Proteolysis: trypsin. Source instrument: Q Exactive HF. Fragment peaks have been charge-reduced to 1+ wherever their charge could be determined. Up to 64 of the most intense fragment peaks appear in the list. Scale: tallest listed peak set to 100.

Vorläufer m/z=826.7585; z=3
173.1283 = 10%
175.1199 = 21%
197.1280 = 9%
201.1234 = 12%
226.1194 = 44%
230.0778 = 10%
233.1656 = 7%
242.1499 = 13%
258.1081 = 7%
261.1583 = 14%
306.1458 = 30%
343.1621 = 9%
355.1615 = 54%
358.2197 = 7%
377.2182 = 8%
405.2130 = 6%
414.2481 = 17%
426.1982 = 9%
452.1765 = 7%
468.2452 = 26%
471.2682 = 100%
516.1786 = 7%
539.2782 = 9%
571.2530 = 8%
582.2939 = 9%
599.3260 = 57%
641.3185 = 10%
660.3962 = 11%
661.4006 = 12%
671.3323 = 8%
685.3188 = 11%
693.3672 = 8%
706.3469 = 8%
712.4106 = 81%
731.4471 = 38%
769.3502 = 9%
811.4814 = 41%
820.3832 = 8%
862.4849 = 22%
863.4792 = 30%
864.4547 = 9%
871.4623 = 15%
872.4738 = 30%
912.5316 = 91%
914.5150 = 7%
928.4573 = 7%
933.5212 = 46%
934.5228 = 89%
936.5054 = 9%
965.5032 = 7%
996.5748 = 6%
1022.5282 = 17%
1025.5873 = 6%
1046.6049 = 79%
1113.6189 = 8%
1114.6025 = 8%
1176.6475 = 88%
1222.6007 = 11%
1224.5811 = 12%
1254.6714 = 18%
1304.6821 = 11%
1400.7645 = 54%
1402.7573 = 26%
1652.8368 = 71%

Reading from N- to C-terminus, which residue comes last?
It is arginine (R).

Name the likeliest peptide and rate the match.
AAYVSNYLDNINDITVIQGPAAR [0.99]

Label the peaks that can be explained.
175.1199 [y1], 226.1194 [GPA internal], 306.1458 [b3], 343.1621 [LDN internal], 377.2182 [a4], 405.2130 [b4], 414.2481 [y4], 471.2682 [y5], 582.2939 [y6-NH3], 599.3260 [y6], 712.4106 [y7], 769.3502 [b7], 811.4814 [y8], 912.5316 [y9], 1224.5811 [b11], 1254.6714 [y12]

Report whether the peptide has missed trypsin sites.
None.

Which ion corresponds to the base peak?
m/z 471.2682: y5, the last 5 residues (GPAAR), charge 1+.

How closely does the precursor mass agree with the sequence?
The deviation from the calculated m/z of 826.7590 is -0.6 ppm.

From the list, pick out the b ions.
b3, b4, b7 and b11.